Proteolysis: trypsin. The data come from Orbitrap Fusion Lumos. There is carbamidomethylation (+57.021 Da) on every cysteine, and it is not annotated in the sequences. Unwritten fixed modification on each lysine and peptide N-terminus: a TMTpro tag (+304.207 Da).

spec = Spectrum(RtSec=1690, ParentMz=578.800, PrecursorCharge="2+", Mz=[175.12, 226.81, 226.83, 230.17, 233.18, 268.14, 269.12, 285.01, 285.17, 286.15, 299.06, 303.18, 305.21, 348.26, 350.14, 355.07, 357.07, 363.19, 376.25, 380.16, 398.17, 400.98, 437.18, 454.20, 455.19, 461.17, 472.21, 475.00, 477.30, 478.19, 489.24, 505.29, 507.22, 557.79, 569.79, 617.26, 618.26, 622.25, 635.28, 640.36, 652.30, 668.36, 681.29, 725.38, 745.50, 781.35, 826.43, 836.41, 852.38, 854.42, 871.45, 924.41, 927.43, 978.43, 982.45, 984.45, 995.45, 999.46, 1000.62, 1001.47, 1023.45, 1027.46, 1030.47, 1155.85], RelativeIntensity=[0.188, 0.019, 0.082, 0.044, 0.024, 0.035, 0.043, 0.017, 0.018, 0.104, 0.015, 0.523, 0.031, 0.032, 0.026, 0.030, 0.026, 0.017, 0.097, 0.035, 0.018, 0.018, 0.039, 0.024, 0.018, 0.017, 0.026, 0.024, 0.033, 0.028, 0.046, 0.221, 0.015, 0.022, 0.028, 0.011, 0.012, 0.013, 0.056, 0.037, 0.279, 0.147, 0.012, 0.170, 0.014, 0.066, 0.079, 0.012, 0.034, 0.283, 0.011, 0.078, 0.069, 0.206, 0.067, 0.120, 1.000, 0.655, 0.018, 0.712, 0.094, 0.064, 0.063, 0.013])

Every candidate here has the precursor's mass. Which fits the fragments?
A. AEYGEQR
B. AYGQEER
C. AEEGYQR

Answer: A
Ion types: b and y; matched: 10 for A, 3 for B and 7 for C.

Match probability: 99%
What each peak is: 175.12: y1, 303.18: y2, 489.24: y4, 652.30: y5, 781.35: y6, 376.25: b1, 505.29: b2, 668.36: b3, 725.38: b4, 854.42: b5, 285.17: y2-H2O, 286.15: y2-NH3, 472.21: y4-NH3, 635.28: y5-NH3, 836.41: b5-H2O, 348.26: a1, 477.30: a2, 640.36: a3, 826.43: a5, 569.79: p-H2O 2+, 350.14: EYG internal, 478.19: YGEQ internal, 305.21: whole tag